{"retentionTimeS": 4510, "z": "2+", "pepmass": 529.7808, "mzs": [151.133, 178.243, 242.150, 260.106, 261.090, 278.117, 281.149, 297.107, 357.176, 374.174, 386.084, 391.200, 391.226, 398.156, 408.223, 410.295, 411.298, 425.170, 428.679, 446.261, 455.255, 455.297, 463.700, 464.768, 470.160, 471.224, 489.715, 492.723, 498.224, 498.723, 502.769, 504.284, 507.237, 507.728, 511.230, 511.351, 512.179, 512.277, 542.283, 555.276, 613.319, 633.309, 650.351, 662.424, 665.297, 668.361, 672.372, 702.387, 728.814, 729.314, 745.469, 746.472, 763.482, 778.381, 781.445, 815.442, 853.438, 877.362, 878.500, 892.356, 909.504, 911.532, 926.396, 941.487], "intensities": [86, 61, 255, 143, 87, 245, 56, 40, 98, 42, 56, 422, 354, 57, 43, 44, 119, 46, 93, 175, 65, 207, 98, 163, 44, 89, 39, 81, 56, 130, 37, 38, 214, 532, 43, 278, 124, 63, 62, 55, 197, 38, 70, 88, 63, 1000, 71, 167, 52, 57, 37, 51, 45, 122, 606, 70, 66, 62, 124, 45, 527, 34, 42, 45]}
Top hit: QLDPTLLQM
Est. probability: 0.99
Elemental formula: C46H79N11O15S
Explained intensity: 44%
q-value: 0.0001
Taxon: Homo sapiens
Observed mass: 1057.547 Da
Peak assignments: b2 at 242.150 | y2-18 at 260.106 | y2-17 at 261.090 | y2 at 278.117 | b3 at 357.176 | y3-17 at 374.174 | y3 at 391.200 | y4 at 504.284 | b5 at 555.276 | b6-18 at 650.351 | b6 at 668.361 | y6 at 702.387 | b7 at 781.445 | b8 at 909.504

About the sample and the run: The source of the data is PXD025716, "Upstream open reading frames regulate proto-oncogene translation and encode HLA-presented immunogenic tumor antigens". Species: Homo sapiens. Recorded for this sample: material: CD34-enriched hematopoietic progenitor cells from mobilized blood; clinical group: benign (no hematological malignancy); extract: HLA class I peptides (W6/32 immunoaffinity); method: nano-LC-MS/MS, Orbitrap Fusion Lumos, CID, positive. Data were acquired on peptides that had not been treated with a protease. Fragmentation: CID.